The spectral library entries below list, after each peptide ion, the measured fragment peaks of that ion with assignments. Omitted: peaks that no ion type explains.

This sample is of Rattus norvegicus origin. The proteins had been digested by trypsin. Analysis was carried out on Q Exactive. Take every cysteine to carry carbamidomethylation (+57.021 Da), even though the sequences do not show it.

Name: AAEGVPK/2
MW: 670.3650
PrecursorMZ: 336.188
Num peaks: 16
129.102 18 y1-H2O
130.086 6 y1-NH3
143.081 22 b2
147.113 13 y1
173.091 6 int AE-CO
187.070 4 int EG
201.087 5 int AE
226.154 16 y2-H2O
244.164 100 y2
258.108 5 int AEG
343.237 2 y3
357.173 1 int AEGV
400.256 11 y4
511.286 8 y5-H2O
529.297 16 y5
600.332 8 y6
Match confidence: 99%

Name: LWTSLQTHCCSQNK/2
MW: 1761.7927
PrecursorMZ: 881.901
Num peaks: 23
129.102 51 y1-H2O
147.113 23 y1
159.091 35 imm(W)
242.149 11 int LQ
244.128 12 y2-NH3
261.156 42 y2
272.176 90 a2
300.172 100 b2
372.187 11 y3-NH3
401.222 16 b3
470.233 19 b4-H2O
476.247 19 y4
636.280 20 y5
732.327 14 y12 2+
796.305 41 y6
933.372 37 y7
1017.375 11 y8-NH3
1034.424 43 y8
1145.459 18 y9-NH3
1162.454 23 y9
1275.553 15 y10
1362.594 28 y11
1463.655 33 y12
Match confidence: 99%

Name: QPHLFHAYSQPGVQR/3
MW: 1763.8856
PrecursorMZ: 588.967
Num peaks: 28
120.080 8 imm(F)
136.075 34 imm(Y)
175.118 20 y1
208.107 17 b2-H2O
216.097 7 int SQ
251.151 8 int HL
278.662 11 y5 2+
286.150 6 y2-NH3
303.175 6 y2
346.151 11 b3-NH3
371.690 14 b6-H2O 2+
372.187 22 b6-NH3 2+
407.211 9 b7-H2O 2+
407.702 9 b7-NH3 2+
459.261 12 y4
539.292 10 y5-NH3
556.317 100 y5
605.318 11 b5-H2O
606.310 16 b5-NH3
667.359 8 y6-NH3
684.380 8 y6
742.375 7 b6-H2O
743.358 15 b6-NH3
754.379 7 y7-NH3
771.411 38 y7
814.411 11 b7-NH3
934.485 19 y8
1005.503 12 y9
Match confidence: 99%

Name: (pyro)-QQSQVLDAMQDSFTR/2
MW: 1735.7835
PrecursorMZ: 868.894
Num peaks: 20
120.081 38 imm(F)
175.118 60 y1
185.165 40 int VL-CO
213.159 34 int VL
216.097 61 int QS
240.097 80 b2
327.128 28 b3
344.157 27 int QSQ
437.177 46 b4-H2O
455.190 83 b4
510.272 43 y4
526.263 22 a5
554.258 63 b5
625.295 17 y5
753.360 28 y6
884.395 36 y7
955.426 72 y8
1070.471 77 y9
1183.538 100 y10
1282.611 25 y11
Match confidence: 99%